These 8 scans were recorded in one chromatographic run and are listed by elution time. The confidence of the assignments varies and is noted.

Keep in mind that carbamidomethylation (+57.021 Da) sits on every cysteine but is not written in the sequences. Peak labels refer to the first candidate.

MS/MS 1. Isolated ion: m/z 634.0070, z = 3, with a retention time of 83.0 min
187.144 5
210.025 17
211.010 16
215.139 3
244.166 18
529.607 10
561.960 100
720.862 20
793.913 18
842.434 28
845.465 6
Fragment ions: y15+++ at 561.960, y15++ at 842.434, y14++ at 793.913, y2 at 244.166, y14+++ at 529.607, a2 at 187.144, b2 at 215.139
Best match: LTPPKDTAEVPRDYAPK selected as M+2 - 60%

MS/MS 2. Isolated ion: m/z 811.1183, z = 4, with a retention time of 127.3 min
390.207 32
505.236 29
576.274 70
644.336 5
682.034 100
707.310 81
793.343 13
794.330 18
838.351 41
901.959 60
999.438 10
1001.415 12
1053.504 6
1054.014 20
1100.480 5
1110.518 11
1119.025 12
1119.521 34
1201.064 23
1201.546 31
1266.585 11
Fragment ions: y7 at 707.310, y6 at 576.274, y8 at 838.351, b19++ at 1119.521, y4 at 390.207, y5 at 505.236, y9 at 1001.415
Best match: EKVIDREGNEVEQESFNSM[Oxidation]YMMADSGAR selected as M+3 - 50%

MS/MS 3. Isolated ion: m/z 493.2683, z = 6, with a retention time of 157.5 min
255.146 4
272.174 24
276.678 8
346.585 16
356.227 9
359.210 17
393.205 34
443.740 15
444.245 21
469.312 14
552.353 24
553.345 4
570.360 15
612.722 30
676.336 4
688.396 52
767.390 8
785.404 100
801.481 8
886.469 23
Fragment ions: y7 at 785.404, y7++ at 393.205, b5-H2O at 552.353, b5 at 570.360, b4 at 469.312, b3 at 356.227, b5-H2O++ at 276.678, y7-H2O at 767.390
Best match: KLNLTVSSLNHVETGAFDKLPGHTFAR selected as M+2 - 60%

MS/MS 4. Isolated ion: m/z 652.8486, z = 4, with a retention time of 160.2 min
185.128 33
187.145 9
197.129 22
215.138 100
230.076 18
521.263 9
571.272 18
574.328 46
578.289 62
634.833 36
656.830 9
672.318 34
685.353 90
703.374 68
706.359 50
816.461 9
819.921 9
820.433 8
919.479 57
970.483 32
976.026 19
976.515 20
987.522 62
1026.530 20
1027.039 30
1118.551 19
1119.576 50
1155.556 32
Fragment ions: y17++ at 919.479, y13++ at 706.359, y19++ isotope at 1027.039, y19++ at 1026.530, y18++ at 976.026, y15++ at 819.921, y12++ at 656.830
Best match: ISGLNATLAQNIVAHRDANGPFATR selected as M+1 - 80%; ISGLN[Deamidated]ATLAQNIVAHRDANGPFATR - 10%

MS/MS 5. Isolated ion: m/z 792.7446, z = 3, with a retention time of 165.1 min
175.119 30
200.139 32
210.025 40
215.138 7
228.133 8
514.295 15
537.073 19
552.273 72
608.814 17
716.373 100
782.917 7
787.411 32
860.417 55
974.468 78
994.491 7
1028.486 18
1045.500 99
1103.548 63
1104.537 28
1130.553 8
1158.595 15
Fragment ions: y6 at 716.373, y10 at 1045.500, y9 at 974.468, b10++ at 552.273, b10 at 1103.548, y8 at 860.417, internal-AK at 200.139, y1 at 175.119, y10-NH3 at 1028.486, b11++ at 608.814, y11 at 1158.595, internal-IN at 228.133
Best match: VGQNAKYDINILANGSPAIEMR selected as M+2 - 90%
Modified residues: none; Monoisotopic mass: 2373.2111 Da

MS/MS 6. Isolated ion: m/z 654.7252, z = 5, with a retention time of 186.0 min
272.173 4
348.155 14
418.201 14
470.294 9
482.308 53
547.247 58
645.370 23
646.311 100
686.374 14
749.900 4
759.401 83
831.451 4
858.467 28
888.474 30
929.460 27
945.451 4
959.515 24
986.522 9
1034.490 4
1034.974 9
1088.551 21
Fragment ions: y5 at 646.311, y6 at 759.401, y4 at 547.247, y7 at 858.467, y3 at 418.201, b6 at 686.374, y8 at 986.522, b4 at 470.294, b19++ at 1034.490, b9 at 945.451
Best match: KVEISESGDSSFIKGDQMELTQVLVENER selected as M+2 - 50%; KVEISESGDSSFIKGDQ[Deamidated]MELTQVLVENER selected as M+1 - 30%; KVEISESGDSSFIKGDQMELTQ[Deamidated]VLVENER selected as M+1 - 5%

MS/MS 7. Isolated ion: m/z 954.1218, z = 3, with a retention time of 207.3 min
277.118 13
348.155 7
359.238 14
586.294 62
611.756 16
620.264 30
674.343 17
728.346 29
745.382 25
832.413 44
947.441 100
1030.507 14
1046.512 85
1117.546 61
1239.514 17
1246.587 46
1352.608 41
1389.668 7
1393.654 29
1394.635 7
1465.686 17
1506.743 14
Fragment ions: y9 at 947.441, y10 at 1046.512, y11 at 1117.546, y12 at 1246.587, y8 at 832.413, b12 at 1352.608, b11++ at 620.264, y13 at 1393.654, y7 at 745.382, b13 at 1465.686, y6 at 674.343, b11 at 1239.514, b11-NH3++ at 611.756, y3 at 359.238, y14 at 1506.743, internal-FE at 277.118, internal-FEA at 348.155
Best match: EQTLHTDQDNGILFEAVDSAEADAIR selected as M+2 - 90%
Modified residues: none; Monoisotopic mass: 2857.3366 Da

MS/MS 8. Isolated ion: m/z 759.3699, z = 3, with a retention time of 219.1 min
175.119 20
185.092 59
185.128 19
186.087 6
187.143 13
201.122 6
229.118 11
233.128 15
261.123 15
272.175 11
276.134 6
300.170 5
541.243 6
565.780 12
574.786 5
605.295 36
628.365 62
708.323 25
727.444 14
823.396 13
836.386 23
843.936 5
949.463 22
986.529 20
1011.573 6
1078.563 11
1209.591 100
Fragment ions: y10 at 1209.591, y10++ at 605.295, y6 at 708.323, y7 at 836.386, y8 at 949.463, internal-PY-CO at 233.128, internal-PY at 261.123, b2 at 229.118, internal-AN at 186.087, internal-FQ at 276.134, a2 at 201.122
Best match: LDANYFQTLPYLQNFNEGK selected as M+1 - 70%; LDAN[Deamidated]YFQTLPYLQNFNEGK - 15%

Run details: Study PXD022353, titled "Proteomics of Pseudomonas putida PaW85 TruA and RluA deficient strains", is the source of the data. The analysed material came from Pseudomonas putida KT2440. Sample conditions: strain: PaW85 (KT2440 isogenic); material: whole cells; genotype: wild type; medium: M9 glucose + casamino acids; time: mid-log phase. The sample was digested using trypsin. These spectra were measured on LTQ Orbitrap XL.